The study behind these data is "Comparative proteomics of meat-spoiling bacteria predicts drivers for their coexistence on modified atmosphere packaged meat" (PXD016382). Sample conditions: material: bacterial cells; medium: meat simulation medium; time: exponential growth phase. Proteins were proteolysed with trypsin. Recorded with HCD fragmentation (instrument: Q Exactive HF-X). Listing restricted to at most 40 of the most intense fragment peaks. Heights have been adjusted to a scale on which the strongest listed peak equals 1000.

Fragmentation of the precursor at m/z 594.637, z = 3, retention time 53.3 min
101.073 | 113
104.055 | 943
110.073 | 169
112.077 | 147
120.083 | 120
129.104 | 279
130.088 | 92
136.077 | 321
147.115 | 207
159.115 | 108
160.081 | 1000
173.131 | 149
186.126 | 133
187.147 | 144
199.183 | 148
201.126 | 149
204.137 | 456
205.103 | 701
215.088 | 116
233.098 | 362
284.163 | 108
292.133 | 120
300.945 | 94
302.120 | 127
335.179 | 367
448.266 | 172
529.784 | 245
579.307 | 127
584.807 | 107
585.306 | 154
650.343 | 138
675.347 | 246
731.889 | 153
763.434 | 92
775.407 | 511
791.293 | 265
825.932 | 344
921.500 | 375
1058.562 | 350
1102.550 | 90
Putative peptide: MTSLYQHGTLAMLMGK (firm)
Backbone bonds with an ion: 13 of 15
Neutral mass: 1780.889 Da
Peak identities: 147.12 [y(1) +K]; 204.14 [y(2) +G]; 335.18 [y(3) +M]; 448.27 [y(4) +L]; 579.31 [y(5) +M]; 650.34 [y(6) +A]; 763.43 [y(7) +L]; 921.50 [y(9) +GT]; 1058.56 [y(10) +H]; 529.78 [y(10)^2]; 675.35 [y(12)^2 +YQ]; 731.89 [y(13)^2 +L]; 775.41 [y(14)^2 +S]; 825.93 [y(15)^2 +T]; 233.10 [b(2) +MT]; 129.10 [y(1)-H2O]; 130.09 [y(1)-NH3]; 186.13 [y(2)-H2O]; 584.81 [y(11)-H2O^2]; 585.31 [y(11)-NH3^2]; 215.09 [b(2)-H2O]; 302.12 [b(3)-H2O]; 205.10 [a(2)]; 292.13 [a(3)]; 173.13 [internal-SL-CO]; 201.13 [internal-SL]; 101.07 [Imm-Q]; 104.06 [Imm-M]; 110.07 [Imm-H]; 136.08 [Imm-Y]